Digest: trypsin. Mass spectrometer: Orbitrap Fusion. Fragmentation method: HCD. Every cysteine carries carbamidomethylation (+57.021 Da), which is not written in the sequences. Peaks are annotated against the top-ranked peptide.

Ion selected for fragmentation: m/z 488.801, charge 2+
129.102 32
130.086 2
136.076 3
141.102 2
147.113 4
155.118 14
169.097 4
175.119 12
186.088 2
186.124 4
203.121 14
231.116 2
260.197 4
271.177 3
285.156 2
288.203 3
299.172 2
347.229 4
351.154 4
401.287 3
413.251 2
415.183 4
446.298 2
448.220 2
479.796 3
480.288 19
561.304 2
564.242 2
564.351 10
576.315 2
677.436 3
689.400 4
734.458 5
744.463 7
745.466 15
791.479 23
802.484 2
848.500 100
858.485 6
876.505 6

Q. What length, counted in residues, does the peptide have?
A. Peptide length = 9 residues.

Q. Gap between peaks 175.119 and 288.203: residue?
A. The gap equals 113.084 and corresponds to leucine or isoleucine (L/I), which has a residue mass of 113.084.

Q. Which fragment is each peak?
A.
ion	m/z
y1 +R	175.119
y2 +I	288.203
y3 +I	401.287
y4 +Y	564.351
y5 +L	677.436
y6 +G	734.458
y7 +G	791.479
y8 +G	848.500
b2 +KG	186.124
b5 +GGL	413.251
b6 +Y	576.315
b7 +I	689.400
b8 +I	802.484
y2-NH3	271.177
b2-NH3	169.097
precursor-H2O++	479.796
precursor-NH3++	480.288
internal GGGL	285.156
imm(Y)	136.076

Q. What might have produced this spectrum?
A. KGGGLYIIR (very high)